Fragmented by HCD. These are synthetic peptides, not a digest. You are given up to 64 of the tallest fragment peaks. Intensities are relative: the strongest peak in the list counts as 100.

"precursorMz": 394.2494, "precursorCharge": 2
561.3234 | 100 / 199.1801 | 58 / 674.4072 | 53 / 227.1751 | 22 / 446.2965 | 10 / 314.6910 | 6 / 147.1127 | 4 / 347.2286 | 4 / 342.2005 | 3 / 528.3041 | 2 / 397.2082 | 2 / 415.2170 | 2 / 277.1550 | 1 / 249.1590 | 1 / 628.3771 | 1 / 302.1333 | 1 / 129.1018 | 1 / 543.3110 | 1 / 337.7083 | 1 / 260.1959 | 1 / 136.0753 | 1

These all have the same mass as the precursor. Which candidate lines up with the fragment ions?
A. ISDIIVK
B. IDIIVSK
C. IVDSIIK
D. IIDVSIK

Select D (IIDVSIK). Match counts for b and y ions: 3 for A, 5 for B, 6 for C and 10 for D.

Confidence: 99%
Peaks accounted for:
129.10  y1-18
147.11  y1
199.18  a2
227.18  b2
260.20  y2
302.13  int(DVS)
337.71  y6(2+)
342.20  b3
347.23  y3
415.22  int(IDVS)
446.30  y4
528.30  b5
543.31  y5-18
561.32  y5
674.41  y6